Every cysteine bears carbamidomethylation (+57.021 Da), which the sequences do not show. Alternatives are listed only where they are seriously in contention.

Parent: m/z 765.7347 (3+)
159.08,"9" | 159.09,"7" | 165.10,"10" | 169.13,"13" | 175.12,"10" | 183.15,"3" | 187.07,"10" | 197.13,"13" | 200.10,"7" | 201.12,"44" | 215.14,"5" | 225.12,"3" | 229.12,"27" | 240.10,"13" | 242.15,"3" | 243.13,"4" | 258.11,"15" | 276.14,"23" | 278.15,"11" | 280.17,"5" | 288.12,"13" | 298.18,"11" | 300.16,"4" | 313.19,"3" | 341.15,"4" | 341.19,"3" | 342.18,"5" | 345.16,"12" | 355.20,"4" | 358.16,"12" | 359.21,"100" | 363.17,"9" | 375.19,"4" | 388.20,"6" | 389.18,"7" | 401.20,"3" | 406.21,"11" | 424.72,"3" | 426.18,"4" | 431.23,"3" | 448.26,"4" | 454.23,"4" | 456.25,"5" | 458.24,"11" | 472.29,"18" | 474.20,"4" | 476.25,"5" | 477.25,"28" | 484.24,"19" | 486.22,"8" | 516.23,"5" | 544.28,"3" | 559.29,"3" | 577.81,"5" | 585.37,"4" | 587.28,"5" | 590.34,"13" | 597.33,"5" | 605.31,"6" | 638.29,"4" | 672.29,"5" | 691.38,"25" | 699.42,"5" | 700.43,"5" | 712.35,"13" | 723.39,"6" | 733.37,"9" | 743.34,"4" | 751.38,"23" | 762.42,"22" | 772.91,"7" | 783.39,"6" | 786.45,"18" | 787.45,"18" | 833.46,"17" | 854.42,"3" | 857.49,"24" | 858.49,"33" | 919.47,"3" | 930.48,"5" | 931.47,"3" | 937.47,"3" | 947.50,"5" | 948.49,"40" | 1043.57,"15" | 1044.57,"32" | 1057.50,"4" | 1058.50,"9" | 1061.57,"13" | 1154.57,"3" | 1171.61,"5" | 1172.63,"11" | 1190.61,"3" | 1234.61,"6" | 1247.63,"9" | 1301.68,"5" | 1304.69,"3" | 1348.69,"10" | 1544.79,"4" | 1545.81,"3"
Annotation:
mz,ion
278.15,y2
406.21,y3
477.25,y4
590.34,y5
691.38,y6
762.42,y7
833.46,y8
948.49,y9
1061.57,y10
1190.61,y11
1247.63,y12
1348.69,y13
772.91,y15++
276.14,b2
363.17,b3
638.29,b6
751.38,b7
947.50,b9
1234.61,b12
388.20,y3-H2O
1043.57,y10-H2O
345.16,b3-H2O
733.37,b7-H2O
930.48,b9-NH3
723.39,a7
242.15,int. AGL
258.11,int. DAA
280.17,int. PVT-H2O
288.12,int. TGE
298.18,int. PVT
300.16,int. GEI
313.19,int. IAQ
355.20,int. PVTG
358.16,int. EID
401.20,int. TGEI
484.24,int. PVTGE
Match: FQSFAGLPVTGEIDAATIAQMK (prob. 99%)
Calculated mass: 2294.1617 Da; Mass error: +9.0 ppm; Precursor neutral mass: 2294.182 Da; Stretches of unproven order: F1-Q2, F4-G6, P8-V9, M21-K22

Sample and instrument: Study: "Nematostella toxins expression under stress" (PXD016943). Source species: Nematostella vectensis. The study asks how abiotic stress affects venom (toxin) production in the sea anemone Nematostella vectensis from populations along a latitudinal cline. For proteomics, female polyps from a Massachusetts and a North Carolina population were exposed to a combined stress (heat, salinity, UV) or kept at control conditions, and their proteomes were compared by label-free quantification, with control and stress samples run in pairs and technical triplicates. Sample details: material: whole polyps (3 females pooled); strain: North Carolina population; treatment: control (20 °C, normal conditions). Proteins were subjected to digestion with trypsin. These are HCD spectra acquired on Q Exactive.